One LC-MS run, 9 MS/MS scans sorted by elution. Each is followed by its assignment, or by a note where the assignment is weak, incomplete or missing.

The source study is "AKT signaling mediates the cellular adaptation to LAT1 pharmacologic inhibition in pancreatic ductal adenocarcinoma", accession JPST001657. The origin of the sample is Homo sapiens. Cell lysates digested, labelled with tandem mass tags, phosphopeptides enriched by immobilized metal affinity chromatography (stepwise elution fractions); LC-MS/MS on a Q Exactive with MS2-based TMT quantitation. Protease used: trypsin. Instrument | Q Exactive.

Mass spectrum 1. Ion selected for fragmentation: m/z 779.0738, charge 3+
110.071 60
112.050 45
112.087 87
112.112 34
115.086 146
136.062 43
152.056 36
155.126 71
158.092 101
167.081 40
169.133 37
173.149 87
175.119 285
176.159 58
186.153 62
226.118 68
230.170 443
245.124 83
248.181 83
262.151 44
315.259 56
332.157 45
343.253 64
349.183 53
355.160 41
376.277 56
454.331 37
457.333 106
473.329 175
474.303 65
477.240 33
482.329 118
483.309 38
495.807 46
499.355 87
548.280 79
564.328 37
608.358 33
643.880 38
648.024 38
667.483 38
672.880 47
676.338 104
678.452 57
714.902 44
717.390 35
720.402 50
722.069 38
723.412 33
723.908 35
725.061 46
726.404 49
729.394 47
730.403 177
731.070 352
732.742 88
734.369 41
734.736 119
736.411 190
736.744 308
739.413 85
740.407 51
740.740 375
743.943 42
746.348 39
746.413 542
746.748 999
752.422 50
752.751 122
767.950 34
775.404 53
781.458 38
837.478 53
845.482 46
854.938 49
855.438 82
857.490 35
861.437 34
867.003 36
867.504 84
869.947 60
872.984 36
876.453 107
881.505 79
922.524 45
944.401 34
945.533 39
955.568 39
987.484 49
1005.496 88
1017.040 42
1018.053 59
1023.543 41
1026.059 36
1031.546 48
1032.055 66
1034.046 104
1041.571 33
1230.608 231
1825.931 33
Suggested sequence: (tmt)-LRPVSS(ph)RPQETVQAQSSR (confidence 55%) / (tmt)-LRPVS(ph)SRPQETVQAQSSR (confidence 45%)
Protein: Homologous recombination OB-fold protein (HROB, Q8N3J3)
What each peak is for the first candidate:
112.087  immonium R-NH3
158.092  y1-NH3
175.119  y1
230.170  whole tag
245.124  y2-NH3
262.151  y2
315.259  a1
332.157  y3-NH3
343.253  b1
349.183  y3
355.160  internal PQE
477.240  y4
482.329  b2-NH3
499.355  b2
548.280  y5
676.338  y6
678.452  b4-NH3
746.413  precursor-H3PO4+++
746.748  precursor-H3PO4+++ 13C
775.404  y7
781.458  b12-H3PO4++
845.482  b13-H3PO4++
869.947  y16-H3PO4++
876.453  y8
987.484  y9-H2O
1005.496  y9
1032.055  b17-H3PO4++
1230.608  y11

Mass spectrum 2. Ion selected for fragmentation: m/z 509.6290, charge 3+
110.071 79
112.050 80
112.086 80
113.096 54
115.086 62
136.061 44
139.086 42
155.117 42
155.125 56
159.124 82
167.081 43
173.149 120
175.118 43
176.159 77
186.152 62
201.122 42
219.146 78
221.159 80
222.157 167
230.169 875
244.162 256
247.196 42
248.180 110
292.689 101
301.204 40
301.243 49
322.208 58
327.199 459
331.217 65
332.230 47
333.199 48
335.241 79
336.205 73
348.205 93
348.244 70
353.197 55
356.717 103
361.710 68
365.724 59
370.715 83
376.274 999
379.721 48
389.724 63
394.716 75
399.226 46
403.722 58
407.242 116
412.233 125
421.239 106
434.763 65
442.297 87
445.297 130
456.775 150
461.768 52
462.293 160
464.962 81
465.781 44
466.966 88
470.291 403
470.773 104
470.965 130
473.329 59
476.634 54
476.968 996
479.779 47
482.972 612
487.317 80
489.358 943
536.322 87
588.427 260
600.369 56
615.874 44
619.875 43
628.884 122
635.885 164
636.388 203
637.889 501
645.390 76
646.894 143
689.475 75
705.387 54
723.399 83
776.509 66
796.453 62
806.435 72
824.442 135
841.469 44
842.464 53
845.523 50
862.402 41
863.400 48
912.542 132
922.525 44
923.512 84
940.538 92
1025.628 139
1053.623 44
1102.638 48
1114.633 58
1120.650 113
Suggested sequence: (tmt)-TRPS(ph)STVIK(tmt) (confidence 95%)
Error: +1.1 ppm; Bond coverage: 8 of 8; Protein: Heterochromatin protein 1-binding protein 3 (HP1BP3, Q5SSJ5); Order not fixed by the main ion series: none
What each peak is:
112.086  immonium R-NH3
230.169  whole tag
244.162  b2++
292.689  b3++
327.199  b4-H3PO4++
331.217  b1
370.715  b5-H3PO4++
376.274  y1
421.239  b6-H3PO4++
470.291  b2-NH3
470.773  b7-H3PO4++
476.968  precursor-H3PO4+++
487.317  b2
489.358  y2
588.427  y3
689.475  y4
776.509  y5
841.469  b6-H3PO4
845.523  y6-H3PO4
940.538  b7-H3PO4
1053.623  b8-H3PO4

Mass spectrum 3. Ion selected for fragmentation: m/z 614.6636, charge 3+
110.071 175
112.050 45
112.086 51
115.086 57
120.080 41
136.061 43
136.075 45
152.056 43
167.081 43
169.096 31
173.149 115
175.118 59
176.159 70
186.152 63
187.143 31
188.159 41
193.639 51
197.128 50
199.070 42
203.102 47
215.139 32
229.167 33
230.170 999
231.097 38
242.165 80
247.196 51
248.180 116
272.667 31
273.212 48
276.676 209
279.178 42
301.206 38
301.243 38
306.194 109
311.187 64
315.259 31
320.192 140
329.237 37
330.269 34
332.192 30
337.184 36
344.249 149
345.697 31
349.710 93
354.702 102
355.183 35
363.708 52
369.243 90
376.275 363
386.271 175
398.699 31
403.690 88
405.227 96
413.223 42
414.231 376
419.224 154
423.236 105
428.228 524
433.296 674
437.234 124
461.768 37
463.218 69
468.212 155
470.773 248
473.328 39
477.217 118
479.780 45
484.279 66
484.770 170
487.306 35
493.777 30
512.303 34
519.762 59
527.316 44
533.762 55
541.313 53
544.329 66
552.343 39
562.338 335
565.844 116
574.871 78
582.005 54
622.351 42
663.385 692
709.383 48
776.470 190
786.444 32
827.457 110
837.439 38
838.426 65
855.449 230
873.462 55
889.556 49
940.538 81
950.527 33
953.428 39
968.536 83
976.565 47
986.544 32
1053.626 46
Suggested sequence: (tmt)-RPS(ph)SSEIITEGK(tmt) (confidence 90%) / (tmt)-RPSS(ph)SEIITEGK(tmt) (confidence 10%)
Error: -0.6 ppm; Bond coverage: 8 of 11; Protein: Sentrin-specific protease 7 (SENP7, Q9BQF6); Order not fixed by the main ion series: S3-E6
What each peak is for the first candidate:
112.086  immonium R-NH3
187.143  internal IT-CO
193.639  b1++
197.128  internal IT-H2O
203.102  internal TE-CO
215.139  internal IT
230.170  whole tag
231.097  internal TE
242.165  b2++
272.667  y3-H2O++
276.676  b3-H3PO4++
320.192  b4-H3PO4++
363.708  b5-H3PO4++
376.275  y1
386.271  b1
403.690  b5-H2O++
428.228  b6-H3PO4++
433.296  y2
468.212  b6-H2O++
477.217  b6++
484.770  b7-H3PO4++
533.762  b7++
541.313  b8-H3PO4++
544.329  y3-H2O
552.343  b3-H3PO4
562.338  y3
582.005  precursor-H3PO4+++
663.385  y4
776.470  y5
855.449  b6-H3PO4
889.556  y6
953.428  b6
968.536  b7-H3PO4

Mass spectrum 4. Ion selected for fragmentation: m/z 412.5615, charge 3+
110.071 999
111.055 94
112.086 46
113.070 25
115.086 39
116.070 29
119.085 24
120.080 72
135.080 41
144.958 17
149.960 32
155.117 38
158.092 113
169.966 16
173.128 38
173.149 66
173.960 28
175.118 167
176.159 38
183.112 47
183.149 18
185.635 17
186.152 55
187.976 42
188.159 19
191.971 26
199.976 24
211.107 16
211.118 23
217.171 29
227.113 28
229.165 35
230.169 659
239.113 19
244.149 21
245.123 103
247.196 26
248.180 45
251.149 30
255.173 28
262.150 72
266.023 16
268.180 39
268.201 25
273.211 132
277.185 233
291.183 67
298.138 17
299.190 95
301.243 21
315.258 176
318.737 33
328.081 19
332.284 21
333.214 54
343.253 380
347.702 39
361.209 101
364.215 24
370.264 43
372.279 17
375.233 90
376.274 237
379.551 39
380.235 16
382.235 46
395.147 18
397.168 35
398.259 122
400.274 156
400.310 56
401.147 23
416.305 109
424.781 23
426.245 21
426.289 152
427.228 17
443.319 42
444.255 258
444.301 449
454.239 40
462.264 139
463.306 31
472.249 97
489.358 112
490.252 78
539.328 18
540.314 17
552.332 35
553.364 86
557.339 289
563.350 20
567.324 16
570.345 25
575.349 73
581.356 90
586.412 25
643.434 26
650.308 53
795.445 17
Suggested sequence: (tmt)-LTHLS(ph)LSR (confidence 99%)
Error: -0.9 ppm; Bond coverage: 6 of 7; Protein: M-phase inducer phosphatase 2 (CDC25B, P30305); Order not fixed by the main ion series: L4-S5
What each peak is:
110.071  immonium H
112.086  immonium R-NH3
158.092  y1-NH3
175.118  y1
211.118  internal TH-CO
230.169  whole tag
239.113  internal TH
245.123  y2-NH3
251.149  internal HL
262.150  y2
291.183  b3++
315.258  a1
343.253  b1
347.702  y6-H3PO4++
375.233  y3
382.235  b5-H3PO4++
416.305  a2
426.289  b2-H2O
444.255  y4-H3PO4
444.301  b2
553.364  a3
557.339  y5-H3PO4
563.350  b3-H2O
581.356  b3
795.445  y7-H3PO4

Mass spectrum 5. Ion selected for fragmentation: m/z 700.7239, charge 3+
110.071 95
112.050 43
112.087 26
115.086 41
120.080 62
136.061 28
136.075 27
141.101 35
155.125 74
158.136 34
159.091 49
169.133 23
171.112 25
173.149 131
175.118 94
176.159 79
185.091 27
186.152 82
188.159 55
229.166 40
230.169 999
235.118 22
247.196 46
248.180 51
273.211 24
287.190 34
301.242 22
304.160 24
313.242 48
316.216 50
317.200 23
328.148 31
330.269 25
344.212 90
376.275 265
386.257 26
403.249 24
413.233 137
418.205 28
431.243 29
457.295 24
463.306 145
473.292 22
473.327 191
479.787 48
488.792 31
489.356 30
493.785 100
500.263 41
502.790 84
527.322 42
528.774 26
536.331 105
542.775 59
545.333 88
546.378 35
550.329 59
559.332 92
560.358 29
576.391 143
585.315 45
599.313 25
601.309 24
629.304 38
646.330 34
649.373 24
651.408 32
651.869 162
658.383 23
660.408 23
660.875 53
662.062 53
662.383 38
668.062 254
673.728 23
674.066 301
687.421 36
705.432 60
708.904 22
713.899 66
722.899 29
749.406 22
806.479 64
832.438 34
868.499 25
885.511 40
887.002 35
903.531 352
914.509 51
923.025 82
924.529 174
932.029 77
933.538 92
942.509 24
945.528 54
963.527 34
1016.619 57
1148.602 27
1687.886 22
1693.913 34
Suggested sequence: (tmt)-NSS(ph)EK(tmt)LPTELSK(tmt) (confidence 80%) / (tmt)-NS(ph)SEK(tmt)LPTELSK(tmt) (confidence 20%)
Protein: Coilin (COIL, P38432)
What each peak is for the first candidate:
230.169  whole tag
316.216  a1
328.148  internal PTE
344.212  b1
376.275  y1
403.249  a2
413.233  b2-H2O
431.243  b2
463.306  y2
493.785  b5-H3PO4++
500.263  b3-H3PO4
542.775  b5++
550.329  b6-H3PO4++
576.391  y3
599.313  b6++
629.304  b4-H3PO4
649.373  b8-H3PO4++
668.062  precursor-H3PO4+++
687.421  y4-H2O
705.432  y4
713.899  b9-H3PO4++
806.479  y5
903.531  y6
1016.619  y7

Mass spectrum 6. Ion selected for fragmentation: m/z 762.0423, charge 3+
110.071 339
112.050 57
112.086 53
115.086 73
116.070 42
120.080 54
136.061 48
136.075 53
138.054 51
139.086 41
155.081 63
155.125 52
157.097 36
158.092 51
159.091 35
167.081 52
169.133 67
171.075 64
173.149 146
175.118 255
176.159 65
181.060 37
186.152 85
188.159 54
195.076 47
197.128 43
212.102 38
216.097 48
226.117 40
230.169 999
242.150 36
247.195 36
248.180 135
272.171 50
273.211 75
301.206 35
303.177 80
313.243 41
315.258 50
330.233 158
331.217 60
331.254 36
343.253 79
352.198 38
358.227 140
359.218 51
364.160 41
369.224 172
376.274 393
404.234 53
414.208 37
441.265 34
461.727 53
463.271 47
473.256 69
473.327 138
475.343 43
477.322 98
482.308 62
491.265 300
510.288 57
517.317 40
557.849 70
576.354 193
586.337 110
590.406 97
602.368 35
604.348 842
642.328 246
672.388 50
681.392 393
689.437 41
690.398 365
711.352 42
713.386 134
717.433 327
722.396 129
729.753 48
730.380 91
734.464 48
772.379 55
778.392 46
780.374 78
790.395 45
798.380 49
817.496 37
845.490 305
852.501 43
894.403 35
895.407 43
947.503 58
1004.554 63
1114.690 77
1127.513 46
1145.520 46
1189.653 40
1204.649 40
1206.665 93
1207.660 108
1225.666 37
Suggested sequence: (tmt)-SSSLIQLTSQNSS(ph)PNQQR (confidence 90%) / (tmt)-SSSLIQLTSQNS(ph)SPNQQR (confidence 5%)
Error: -0.4 ppm; Bond coverage: 8 of 17; Protein: Cleavage and polyadenylation specificity factor subunit 4 (CPSF4, O95639); Order not fixed by the main ion series: S1-S2, L7-S13, P14-Q16
What each peak is for the first candidate:
112.086  immonium R-NH3
158.092  y1-NH3
175.118  y1
230.169  whole tag
303.177  y2
404.234  b2
414.208  y3-NH3
463.271  a3
473.256  b3-H2O
491.265  b3
576.354  a4
586.337  b4-H2O
604.348  b4
642.328  y5
689.437  a5
711.352  y6-H3PO4
717.433  b5
798.380  y7-H3PO4
817.496  a6
845.490  b6
1127.513  y10-H3PO4

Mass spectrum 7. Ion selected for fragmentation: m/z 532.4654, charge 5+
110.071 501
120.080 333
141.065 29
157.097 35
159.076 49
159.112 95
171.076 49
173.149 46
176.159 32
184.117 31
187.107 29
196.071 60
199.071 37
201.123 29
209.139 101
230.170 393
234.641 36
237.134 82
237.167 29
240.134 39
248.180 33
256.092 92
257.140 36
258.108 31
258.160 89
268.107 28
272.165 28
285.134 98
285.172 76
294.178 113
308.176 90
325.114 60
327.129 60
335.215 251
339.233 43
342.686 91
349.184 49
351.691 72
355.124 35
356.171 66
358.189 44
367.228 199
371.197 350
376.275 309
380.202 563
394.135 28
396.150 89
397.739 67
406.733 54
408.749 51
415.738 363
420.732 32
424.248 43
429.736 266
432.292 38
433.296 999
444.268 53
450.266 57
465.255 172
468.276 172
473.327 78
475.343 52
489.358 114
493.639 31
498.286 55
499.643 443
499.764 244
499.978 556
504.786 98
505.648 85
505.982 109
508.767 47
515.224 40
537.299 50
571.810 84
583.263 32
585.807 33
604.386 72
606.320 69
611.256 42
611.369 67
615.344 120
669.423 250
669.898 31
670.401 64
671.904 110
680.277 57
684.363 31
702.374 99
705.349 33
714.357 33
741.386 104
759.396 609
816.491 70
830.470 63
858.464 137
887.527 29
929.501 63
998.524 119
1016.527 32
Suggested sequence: (tmt)-HTFSGVASVESSS(ph)GEAFHVGK(tmt) (confidence 55%) / (tmt)-HTFSGVAS(ph)VESSSGEAFHVGK(tmt) (confidence 15%) / (tmt)-HTFSGVASVES(ph)SSGEAFHVGK(tmt) (confidence 15%) / (tmt)-HTFSGVASVESS(ph)SGEAFHVGK(tmt) (confidence 10%)
Protein: Alpha-2-HS-glycoprotein (AHSG, P12763)
What each peak is for the first candidate:
110.071  immonium H
120.080  immonium F
141.065  internal AS-H2O
157.097  internal GV
159.076  internal AS
159.112  internal SV-CO
184.117  b1++
187.107  internal SV
209.139  internal HV-CO
230.170  whole tag
234.641  b2++
237.134  internal HV
257.140  internal FH-CO
258.108  internal GEA
285.134  internal FH
308.176  b3++
335.215  y4++
339.233  a1
342.686  b4-H2O++
351.691  b4++
356.171  internal AFH
367.228  b1
371.197  b5-H2O++
376.275  y1
380.202  b5++
408.749  y5++
420.732  b6-H2O++
429.736  b6++
433.296  y2
444.268  y6++
450.266  b2-H2O
465.255  b7++
468.276  b2
499.764  b8-H2O++
508.767  b8++
537.299  y8++
571.810  y9-H3PO4++
615.344  b3
669.423  y4
684.363  b4-H2O
702.374  b4
741.386  b5-H2O
759.396  b5
816.491  y5
830.470  a6
858.464  b6
887.527  y6
929.501  b7
998.524  b8-H2O
1016.527  b8

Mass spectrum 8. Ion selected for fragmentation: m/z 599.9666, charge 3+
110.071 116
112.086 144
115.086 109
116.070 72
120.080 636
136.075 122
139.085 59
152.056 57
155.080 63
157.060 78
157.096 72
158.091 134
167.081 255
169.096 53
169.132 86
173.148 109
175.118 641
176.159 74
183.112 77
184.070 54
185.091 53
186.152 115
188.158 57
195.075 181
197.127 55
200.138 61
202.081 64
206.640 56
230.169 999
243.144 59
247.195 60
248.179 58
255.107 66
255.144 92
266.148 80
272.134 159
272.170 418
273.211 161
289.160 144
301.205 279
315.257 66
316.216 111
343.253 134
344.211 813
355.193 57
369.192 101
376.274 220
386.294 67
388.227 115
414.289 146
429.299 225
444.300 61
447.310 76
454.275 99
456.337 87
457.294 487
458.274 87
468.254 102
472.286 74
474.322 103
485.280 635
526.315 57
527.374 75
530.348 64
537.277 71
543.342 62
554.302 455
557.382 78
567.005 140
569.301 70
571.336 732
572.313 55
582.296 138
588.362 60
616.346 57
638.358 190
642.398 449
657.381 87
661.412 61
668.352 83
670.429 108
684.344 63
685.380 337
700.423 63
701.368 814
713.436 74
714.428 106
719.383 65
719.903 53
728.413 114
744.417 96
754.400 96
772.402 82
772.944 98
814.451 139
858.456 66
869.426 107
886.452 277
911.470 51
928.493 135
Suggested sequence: (tmt)-NLNNSNLFS(ph)PVNR (confidence 99%)
Error: +0.3 ppm; Bond coverage: 9 of 12; Protein: Nuclear pore complex protein Nup98-Nup96 (NUP98, P52948); Order not fixed by the main ion series: S5-N6, L7-S9
What each peak is:
112.086  immonium R-NH3
120.080  immonium F
158.091  y1-NH3
169.132  internal PV-CO
175.118  y1
184.070  internal NS-H2O
197.127  internal PV
202.081  internal NS
230.169  whole tag
243.144  y4++
272.134  y2-NH3
289.160  y2
316.216  a1
344.211  b1
388.227  y3
429.299  a2
457.294  b2
468.254  y4-NH3
485.280  y4
543.342  a3
554.302  y5-H3PO4
571.336  b3
657.381  a4
668.352  b4-NH3
685.380  b4
701.368  y6-H3PO4
754.400  b5-H2O
814.451  y7-H3PO4
858.456  a6
869.426  b6-NH3
886.452  b6
928.493  y8-H3PO4

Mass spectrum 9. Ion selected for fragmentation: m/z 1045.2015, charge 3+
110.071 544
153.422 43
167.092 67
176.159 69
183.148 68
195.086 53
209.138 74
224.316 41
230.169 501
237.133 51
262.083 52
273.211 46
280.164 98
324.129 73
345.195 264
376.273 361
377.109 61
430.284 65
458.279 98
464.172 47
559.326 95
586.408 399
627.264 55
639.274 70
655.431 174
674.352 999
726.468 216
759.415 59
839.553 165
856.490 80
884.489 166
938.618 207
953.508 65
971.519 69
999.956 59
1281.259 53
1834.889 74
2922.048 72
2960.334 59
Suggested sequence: (tmt)-DITDPLSLNTC(cam)TDEGHVVLAS(ph)PLK(tmt) (confidence 99%)
Error: +0.2 ppm; Bond coverage: 10 of 23; Protein: 7SK snRNA methylphosphate capping enzyme (MEPCE, Q7L2J0); Order not fixed by the main ion series: P5-L6, L8-T10, C11-H16, V17-S21, P22-L23
What each peak is:
110.071  immonium H
167.092  internal GH-CO
195.086  internal GH
209.138  internal HV-CO
230.169  whole tag
237.133  internal HV
262.083  internal TC(cam)
324.129  internal EGH
345.195  b1
376.273  y1
377.109  internal C(cam)TD
430.284  a2
458.279  b2
559.326  b3
586.408  y3
655.431  y4-H3PO4
674.352  b4
726.468  y5-H3PO4
839.553  y6-H3PO4
856.490  a6
884.489  b6
938.618  y7-H3PO4
953.508  b7-H2O
971.519  b7
999.956  b16++
1834.889  y14